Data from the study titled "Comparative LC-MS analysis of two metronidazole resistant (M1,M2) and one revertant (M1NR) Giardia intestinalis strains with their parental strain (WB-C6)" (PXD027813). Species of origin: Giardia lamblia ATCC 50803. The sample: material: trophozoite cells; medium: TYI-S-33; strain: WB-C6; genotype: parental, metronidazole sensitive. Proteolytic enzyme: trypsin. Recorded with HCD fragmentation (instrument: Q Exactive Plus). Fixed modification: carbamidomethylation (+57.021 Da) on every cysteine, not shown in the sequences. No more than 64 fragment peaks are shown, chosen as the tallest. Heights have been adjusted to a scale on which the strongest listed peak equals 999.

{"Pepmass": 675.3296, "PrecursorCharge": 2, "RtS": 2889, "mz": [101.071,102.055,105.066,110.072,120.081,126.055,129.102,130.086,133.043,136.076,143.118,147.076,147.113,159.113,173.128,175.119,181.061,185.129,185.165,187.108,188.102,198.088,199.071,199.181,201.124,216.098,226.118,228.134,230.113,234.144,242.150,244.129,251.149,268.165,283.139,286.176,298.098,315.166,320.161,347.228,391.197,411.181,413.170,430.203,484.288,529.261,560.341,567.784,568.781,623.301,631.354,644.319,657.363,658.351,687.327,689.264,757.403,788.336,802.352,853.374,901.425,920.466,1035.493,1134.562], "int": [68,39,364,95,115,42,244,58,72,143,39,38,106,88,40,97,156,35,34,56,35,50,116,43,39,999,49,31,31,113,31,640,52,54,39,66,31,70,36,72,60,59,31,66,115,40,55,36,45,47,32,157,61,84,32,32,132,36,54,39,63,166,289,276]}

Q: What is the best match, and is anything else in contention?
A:
1. SQVDYLCHLSK (confidence 99%)

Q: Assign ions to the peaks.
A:
101.071: Imm-Q
110.072: Imm-H
129.102: y1-H2O
130.086: y1-NH3
133.043: Imm-C(cam)
136.076: Imm-Y
147.113: y1
173.128: int. LS-CO
188.102: a2
198.088: b2-H2O
199.071: b2-NH3
201.124: int. LS
216.098: b2
228.134: int. QV
234.144: y2
251.149: int. HL
298.098: int. CH
315.166: b3
347.228: y3
411.181: int. LCH
413.170: b4-NH3
484.288: y4
567.784: y9^2
623.301: y10-NH3^2
644.319: y5
757.403: y6
920.466: y7
1035.493: y8
1134.562: y9

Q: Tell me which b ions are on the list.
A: b2 and b3.